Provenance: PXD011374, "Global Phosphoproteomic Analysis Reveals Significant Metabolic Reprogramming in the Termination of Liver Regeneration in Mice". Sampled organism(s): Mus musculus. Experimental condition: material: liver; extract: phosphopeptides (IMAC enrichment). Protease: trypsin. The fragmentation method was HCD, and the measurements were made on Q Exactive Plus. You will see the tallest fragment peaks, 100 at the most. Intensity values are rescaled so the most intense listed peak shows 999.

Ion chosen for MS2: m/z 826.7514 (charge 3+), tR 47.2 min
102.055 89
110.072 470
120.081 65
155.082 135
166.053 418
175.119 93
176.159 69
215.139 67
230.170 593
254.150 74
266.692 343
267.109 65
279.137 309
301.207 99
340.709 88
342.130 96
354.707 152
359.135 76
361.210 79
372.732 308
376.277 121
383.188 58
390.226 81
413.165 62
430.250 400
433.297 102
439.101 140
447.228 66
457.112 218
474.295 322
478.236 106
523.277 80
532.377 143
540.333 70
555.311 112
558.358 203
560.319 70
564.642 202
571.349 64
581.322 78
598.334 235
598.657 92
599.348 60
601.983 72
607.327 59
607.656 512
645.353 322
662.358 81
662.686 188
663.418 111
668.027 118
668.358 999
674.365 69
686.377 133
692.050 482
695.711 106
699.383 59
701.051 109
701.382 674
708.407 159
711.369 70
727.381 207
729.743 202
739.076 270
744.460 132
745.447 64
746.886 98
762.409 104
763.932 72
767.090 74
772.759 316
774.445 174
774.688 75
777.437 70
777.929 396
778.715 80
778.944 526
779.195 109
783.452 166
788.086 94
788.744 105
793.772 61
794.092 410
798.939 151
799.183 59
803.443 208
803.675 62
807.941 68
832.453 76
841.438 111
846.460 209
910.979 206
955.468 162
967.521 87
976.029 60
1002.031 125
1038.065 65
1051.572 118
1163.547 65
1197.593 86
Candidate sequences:
#1 (+229.16)-AEPAENNLEK(+229.16)HELS(+79.97)VIM(+15.99) - 99%
Mods: a TMT 6/10/11-plex tag on the N-terminus, a TMT 6/10/11-plex tag on K10, phosphorylation on S14 and oxidation on M17 | Chemical formula: C98[13C]8H175N24[15N]2O37PS | Calculated mass: 2477.2279 Da | Mass error: +1.8 ppm | Matched intensity: 29% | Bonds covered: 12 of 16 | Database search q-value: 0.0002 | From protein: Aquaporin-9 (Aqp9, Q9JJJ3) | Residues: 279-295 | Organism: Mus musculus | Neutral mass: 2477.232 Da
Interpreted peaks:
tag ion	230.17
H immonium	110.07
y1	166.05
prec-H3PO4^3	794.09
b2	430.25
b10^2	777.93
y2	279.14
b4	598.33
b11^2	846.46
b5	727.38
b12^2	910.98
b7	955.47
b14-H3PO4^2	1002.03
b15-H3PO4^2	1051.57
b1	301.21
E immonium	102.06
b13^2	967.52
b9	1197.59
y2-CH4SO	215.14
y4-H3PO4	447.23
a5	699.38